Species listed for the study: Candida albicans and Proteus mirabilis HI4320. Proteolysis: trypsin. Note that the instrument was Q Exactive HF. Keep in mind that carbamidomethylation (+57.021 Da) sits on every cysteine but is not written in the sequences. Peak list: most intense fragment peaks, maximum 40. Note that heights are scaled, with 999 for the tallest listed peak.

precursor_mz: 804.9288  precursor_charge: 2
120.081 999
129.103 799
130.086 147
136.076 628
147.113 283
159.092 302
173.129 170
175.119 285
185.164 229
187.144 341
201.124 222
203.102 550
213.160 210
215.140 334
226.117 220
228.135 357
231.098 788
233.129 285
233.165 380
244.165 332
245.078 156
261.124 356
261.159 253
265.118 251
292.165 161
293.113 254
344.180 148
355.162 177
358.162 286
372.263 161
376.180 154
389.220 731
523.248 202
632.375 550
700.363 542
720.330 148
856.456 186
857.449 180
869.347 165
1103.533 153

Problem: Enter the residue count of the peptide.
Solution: Residues: 13.

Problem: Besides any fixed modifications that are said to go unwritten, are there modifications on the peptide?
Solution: The answer is no.

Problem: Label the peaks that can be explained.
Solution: 129.103 is y1-H2O | 130.086 is y1-NH3 | 136.076 is Y immonium | 147.113 is y1 | 203.102 is a2 | 231.098 is b2 | 244.165 is y2 | 344.180 is b3 | 358.162 is int. LED | 372.263 is y3 | 389.220 is int. PYK | 632.375 is y5

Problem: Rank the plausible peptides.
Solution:
  TELEDLYLPYKPK	99%

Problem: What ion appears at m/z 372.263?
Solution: m/z 372.263 is assigned as y3, that is, the last 3 residues (KPK), charge 1+.

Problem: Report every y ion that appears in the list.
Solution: y1, y2, y3 and y5.